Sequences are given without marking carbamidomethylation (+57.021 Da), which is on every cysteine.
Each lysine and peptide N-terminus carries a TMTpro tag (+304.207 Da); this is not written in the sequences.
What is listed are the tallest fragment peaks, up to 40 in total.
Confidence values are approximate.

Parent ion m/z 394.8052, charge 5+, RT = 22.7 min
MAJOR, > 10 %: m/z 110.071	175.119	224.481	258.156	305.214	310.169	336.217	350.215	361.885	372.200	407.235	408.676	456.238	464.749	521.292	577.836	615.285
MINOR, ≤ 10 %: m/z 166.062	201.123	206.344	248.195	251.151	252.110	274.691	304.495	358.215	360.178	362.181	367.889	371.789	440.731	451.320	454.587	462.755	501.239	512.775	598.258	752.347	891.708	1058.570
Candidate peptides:
- RTHNDIIHNENM[+15.9949]R (prob. 0.95)
Formula: C74[13C]7H133N27[15N]2O26S | Calculated monoisotopic mass: 1968.9873 Da | Mass error: +1.2 ppm | Intensity explained: 71% | Backbone bonds with an ion: 6 of 12 | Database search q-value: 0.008 | Order not shown by the fragments: R1-H3, H8-M12
Peak annotations: 110.071 = imm(H); 175.119 = y1; 251.151 = internal IH; 252.110 = internal HN; 258.156 = y2-64; 305.214 = cleaved tag; 310.169 = b5^3+; 350.215 = b3^2+; 372.200 = y3-64; 407.235 = b4^2+; 408.676 = y6^2+; 456.238 = b5-17^2+; 464.749 = b5^2+; 501.239 = y4-64; 512.775 = b6-17^2+; 521.292 = b6^2+; 577.836 = b7^2+; 615.285 = y5-64; 752.347 = y6-64

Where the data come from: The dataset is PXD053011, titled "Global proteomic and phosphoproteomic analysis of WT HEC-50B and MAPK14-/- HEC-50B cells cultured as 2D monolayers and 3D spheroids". The sample was sourced from Homo sapiens. Recorded for this sample: strain: HEC-50B; material: cells; time: 12 days culture; extract: phosphopeptides (Fe-NTA enrichment); mixed conditions: wild type and MAPK14 knockout, 2D monolayer and 3D spheroid; fraction: 3. Proteolytic enzyme: trypsin. The instrument was Orbitrap Exploris 480, and the fragmentation method was HCD.